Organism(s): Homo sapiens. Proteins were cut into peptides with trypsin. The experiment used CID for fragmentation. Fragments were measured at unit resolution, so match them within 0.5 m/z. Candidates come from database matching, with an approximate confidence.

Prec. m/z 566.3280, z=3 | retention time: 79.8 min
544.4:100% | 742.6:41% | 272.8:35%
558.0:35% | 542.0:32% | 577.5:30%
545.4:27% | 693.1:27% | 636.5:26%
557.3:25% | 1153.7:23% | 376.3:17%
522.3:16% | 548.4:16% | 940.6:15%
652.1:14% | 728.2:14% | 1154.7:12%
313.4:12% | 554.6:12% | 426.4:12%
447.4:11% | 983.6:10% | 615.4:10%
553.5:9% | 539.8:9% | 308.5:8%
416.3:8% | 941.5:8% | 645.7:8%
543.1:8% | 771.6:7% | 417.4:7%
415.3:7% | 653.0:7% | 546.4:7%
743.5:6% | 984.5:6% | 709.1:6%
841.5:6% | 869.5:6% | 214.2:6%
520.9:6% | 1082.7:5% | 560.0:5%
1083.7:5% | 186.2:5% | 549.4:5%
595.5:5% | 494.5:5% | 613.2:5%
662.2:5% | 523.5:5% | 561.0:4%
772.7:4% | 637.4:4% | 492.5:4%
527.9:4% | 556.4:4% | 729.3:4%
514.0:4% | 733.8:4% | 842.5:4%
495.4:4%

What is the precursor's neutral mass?
The calculation (m/z − 1.00728) × 3 returns 1695.962 Da.

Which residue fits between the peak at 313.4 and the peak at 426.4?
Gap 113.0: leucine or isoleucine (L/I), residue mass 113.1.

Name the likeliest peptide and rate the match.
NVVLPTETEVAPAK[TMT6plex]
Assignment confidence: 0.99
Runners-up: none close

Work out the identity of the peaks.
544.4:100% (y3) | 742.6:41% (y12 2+) | 272.8:35% (y3 2+)
558.0:35% (unassigned) | 542.0:32% (b10 2+) | 577.5:30% (b11 2+)
545.4:27% (y3 13C) | 693.1:27% (y11 2+) | 636.5:26% (y10 2+)
557.3:25% (unassigned) | 1153.7:23% (b11) | 376.3:17% (y1)
522.3:16% (unassigned) | 548.4:16% (unassigned) | 940.6:15% (unassigned)
652.1:14% (unassigned) | 728.2:14% (unassigned) | 1154.7:12% (b11 13C)
313.4:12% (b3) | 554.6:12% (unassigned) | 426.4:12% (b4)
447.4:11% (y2) | 983.6:10% (b9) | 615.4:10% (y4)
553.5:9% (unassigned) | 539.8:9% (unassigned) | 308.5:8% (y4 2+)
416.3:8% (unassigned) | 941.5:8% (unassigned) | 645.7:8% (unassigned)
543.1:8% (unassigned) | 771.6:7% (unassigned) | 417.4:7% (unassigned)
415.3:7% (unassigned) | 653.0:7% (unassigned) | 546.4:7% (unassigned)
743.5:6% (unassigned) | 984.5:6% (b9 13C) | 709.1:6% (unassigned)
841.5:6% (unassigned) | 869.5:6% (unassigned) | 214.2:6% (b2)
520.9:6% (unassigned) | 1082.7:5% (b10) | 560.0:5% (unassigned)
1083.7:5% (unassigned) | 186.2:5% (a2) | 549.4:5% (unassigned)
595.5:5% (unassigned) | 494.5:5% (unassigned) | 613.2:5% (unassigned)
662.2:5% (unassigned) | 523.5:5% (unassigned) | 561.0:4% (unassigned)
772.7:4% (unassigned) | 637.4:4% (unassigned) | 492.5:4% (b9 2+)
527.9:4% (unassigned) | 556.4:4% (unassigned) | 729.3:4% (unassigned)
514.0:4% (unassigned) | 733.8:4% (unassigned) | 842.5:4% (unassigned)
495.4:4% (unassigned)

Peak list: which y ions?
y1, y2, y3, y4, y10, y11 and y12.

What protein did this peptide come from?
Microtubule-associated protein 4 (MAP4, P27816), residues 333 to 346.